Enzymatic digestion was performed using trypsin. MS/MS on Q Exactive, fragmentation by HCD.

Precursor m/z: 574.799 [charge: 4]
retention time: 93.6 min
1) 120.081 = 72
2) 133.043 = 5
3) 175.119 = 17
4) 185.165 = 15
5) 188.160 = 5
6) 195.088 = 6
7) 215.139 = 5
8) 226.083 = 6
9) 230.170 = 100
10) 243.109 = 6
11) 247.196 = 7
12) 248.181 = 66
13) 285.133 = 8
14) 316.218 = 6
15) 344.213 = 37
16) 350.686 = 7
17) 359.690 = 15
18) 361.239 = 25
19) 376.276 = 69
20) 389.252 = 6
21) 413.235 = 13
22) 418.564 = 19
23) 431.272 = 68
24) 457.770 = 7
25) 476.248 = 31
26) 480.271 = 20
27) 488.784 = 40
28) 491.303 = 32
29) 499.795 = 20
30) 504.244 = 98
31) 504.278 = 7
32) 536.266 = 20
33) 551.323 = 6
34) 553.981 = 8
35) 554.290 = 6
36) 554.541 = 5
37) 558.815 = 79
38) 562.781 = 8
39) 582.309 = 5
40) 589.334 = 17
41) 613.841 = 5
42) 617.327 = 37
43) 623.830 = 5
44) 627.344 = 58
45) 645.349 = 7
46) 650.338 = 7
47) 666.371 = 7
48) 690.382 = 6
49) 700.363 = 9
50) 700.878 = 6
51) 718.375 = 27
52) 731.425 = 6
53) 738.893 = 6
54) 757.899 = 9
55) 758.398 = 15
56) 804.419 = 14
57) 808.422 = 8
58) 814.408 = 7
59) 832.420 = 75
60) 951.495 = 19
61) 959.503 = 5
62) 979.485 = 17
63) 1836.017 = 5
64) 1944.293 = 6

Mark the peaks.
376.28 y1
491.30 y2
431.27 y5^2+
488.78 y6^2+
344.21 b1
504.24 b2
617.33 b3
718.38 b4
832.42 b5
979.49 b6
731.43 y4-NH3
480.27 y6-NH3^2+
650.34 y9-H2O^2+
700.36 b4-H2O
814.41 b5-H2O
316.22 a1
476.25 a2
589.33 a3
690.38 a4
804.42 a5
951.50 a6
195.09 int. HG
215.14 int. LT
285.13 int. FH
120.08 imm. F
133.04 imm. C(cam)
230.17 cleaved tag

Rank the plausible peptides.
[TMT6plex]-NC[Carbamidomethyl]LTNFHGM[Oxidation]DLTRDK[TMT6plex] (90%)